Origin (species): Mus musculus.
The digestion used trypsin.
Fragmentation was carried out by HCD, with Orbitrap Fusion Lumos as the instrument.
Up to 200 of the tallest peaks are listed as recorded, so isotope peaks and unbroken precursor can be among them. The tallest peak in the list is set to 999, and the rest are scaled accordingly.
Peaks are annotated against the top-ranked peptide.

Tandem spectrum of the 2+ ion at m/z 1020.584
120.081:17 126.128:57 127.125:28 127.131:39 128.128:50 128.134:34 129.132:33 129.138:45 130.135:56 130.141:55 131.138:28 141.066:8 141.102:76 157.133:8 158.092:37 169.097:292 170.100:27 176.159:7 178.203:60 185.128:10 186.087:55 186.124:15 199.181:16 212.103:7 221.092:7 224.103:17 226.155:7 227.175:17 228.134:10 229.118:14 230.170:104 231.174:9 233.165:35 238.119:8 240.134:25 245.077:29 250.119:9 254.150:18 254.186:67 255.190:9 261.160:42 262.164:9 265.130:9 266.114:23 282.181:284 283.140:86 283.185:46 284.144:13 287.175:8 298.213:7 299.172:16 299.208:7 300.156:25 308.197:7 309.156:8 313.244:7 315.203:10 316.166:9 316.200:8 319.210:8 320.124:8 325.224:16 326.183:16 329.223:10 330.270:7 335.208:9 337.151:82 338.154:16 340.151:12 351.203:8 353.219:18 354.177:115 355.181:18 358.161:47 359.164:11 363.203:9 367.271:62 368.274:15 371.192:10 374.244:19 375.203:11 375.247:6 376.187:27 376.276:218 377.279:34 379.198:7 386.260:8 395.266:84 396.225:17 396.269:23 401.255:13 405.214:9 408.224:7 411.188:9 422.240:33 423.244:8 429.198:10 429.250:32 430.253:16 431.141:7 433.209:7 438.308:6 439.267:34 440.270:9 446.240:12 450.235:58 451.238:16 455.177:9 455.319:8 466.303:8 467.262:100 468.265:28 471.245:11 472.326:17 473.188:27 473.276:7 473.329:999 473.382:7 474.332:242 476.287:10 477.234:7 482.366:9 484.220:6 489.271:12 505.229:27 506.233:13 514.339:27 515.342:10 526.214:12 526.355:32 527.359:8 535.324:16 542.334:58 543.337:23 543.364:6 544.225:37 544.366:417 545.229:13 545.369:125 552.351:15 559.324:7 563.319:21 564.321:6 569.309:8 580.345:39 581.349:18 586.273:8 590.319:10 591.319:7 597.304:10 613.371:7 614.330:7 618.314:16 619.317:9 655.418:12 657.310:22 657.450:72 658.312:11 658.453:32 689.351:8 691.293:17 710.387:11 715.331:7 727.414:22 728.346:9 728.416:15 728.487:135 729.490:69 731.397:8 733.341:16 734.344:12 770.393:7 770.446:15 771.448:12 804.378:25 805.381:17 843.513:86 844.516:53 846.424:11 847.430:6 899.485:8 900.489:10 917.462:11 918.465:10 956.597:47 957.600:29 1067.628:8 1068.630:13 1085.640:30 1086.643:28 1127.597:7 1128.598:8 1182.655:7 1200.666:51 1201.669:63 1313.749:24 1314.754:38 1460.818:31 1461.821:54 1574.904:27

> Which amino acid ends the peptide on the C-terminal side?
Lysine, symbol K.

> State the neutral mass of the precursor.
2039.153 Da, which is the difference m/z − 1.00728 multiplied by 2.

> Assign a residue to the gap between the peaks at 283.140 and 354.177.
The observed gap, 71.037, agrees with the residue mass of alanine (A), 71.037.

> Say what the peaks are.
y1 +K[TMT6plex] = 376.276 | y2 +P = 473.329 | y3 +A = 544.366 | y4 +I = 657.450 | y5 +A = 728.487 | y6 +D = 843.513 | y7 +L = 956.597 | y8 +E = 1085.640 | y9 +D = 1200.666 | y10 +I = 1313.749 | y11 +F = 1460.818 | b2 +NA = 186.087 | b3 +P = 283.140 | b4 +A = 354.177 | b5 +I = 467.262 | b6 +I = 580.345 | b7 +F = 727.414 | y2-H2O = 455.319 | y3-H2O = 526.355 | y8-H2O = 1067.628 | y9-H2O = 1182.655 | b3-H2O = 265.130 | b3-NH3 = 266.114 | b4-NH3 = 337.151 | b5-NH3 = 450.235 | b6-NH3 = 563.319 | b7-NH3 = 710.387 | a2 = 158.092 | a4 = 326.183 | a5 = 439.267 | a6 = 552.351 | internal AP-CO = 141.102 | internal AI-CO = 157.133 | internal AP = 169.097 | internal AI = 185.128 | internal II-CO = 199.181 | internal II = 227.175 | internal ID = 229.118 | internal IF-CO = 233.165 | internal APA = 240.134 | internal DE = 245.077 | internal IF = 261.160 | internal PAI = 282.181 | internal AII = 298.213 | internal LDA = 300.156 | internal IDE-H2O = 340.151 | internal APAI = 353.219 | internal IDE = 358.161 | internal DAIA = 371.192 | internal IIF = 374.244 | internal FID = 376.187 | internal PAII = 395.266 | internal ELDA = 429.198 | internal IDEL = 471.245 | internal DELD = 473.188 | internal IFID = 489.271 | internal FIDE = 505.229 | internal PAIIF = 542.334 | internal PAIIFI = 655.418 | immonium F = 120.081 | intact tag = 230.170 | tag reporter = 126.128 | tag reporter = 127.125 | tag reporter = 127.131 | tag reporter = 128.128 | tag reporter = 128.134 | tag reporter = 129.132 | tag reporter = 129.138 | tag reporter = 130.135 | tag reporter = 130.141 | tag reporter = 131.138 | internal AP 13C = 170.100 | intact tag 13C = 231.174 | internal IF 13C = 262.164 | internal PAI 13C = 283.185 | b3 13C = 284.144 | b4-NH3 13C = 338.154 | b4 13C = 355.181 | internal IDE 13C = 359.164 | internal IIF 13C = 375.247 | y1 13C = 377.279 | internal PAII 13C = 396.269 | a5 13C = 440.270 | b5-NH3 13C = 451.238 | b5 13C = 468.265 | y2 13C = 474.332 | internal FIDE 13C = 506.233 | y3-H2O 13C = 527.359 | internal PAIIF 13C = 543.337 | y3 13C = 545.369 | b6-NH3 13C = 564.321 | b6 13C = 581.349 | y4 13C = 658.453 | b7 13C = 728.416 | y5 13C = 729.490 | y6 13C = 844.516 | y7 13C = 957.600 | y8 13C = 1086.643 | y9 13C = 1201.669 | y10 13C = 1314.754 | y11 13C = 1461.821

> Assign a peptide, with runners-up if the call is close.
  NAPAIIFIDELDAIAPK[TMT6plex]	0.99

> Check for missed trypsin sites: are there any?
No, none.

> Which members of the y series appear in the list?
y1, y2, y3, y4, y5, y6, y7, y8, y9, y10 and y11.

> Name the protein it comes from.
Transitional endoplasmic reticulum ATPase (Vcp, Q01853), residues 296 to 312.

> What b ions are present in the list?
b2, b3, b4, b5, b6 and b7.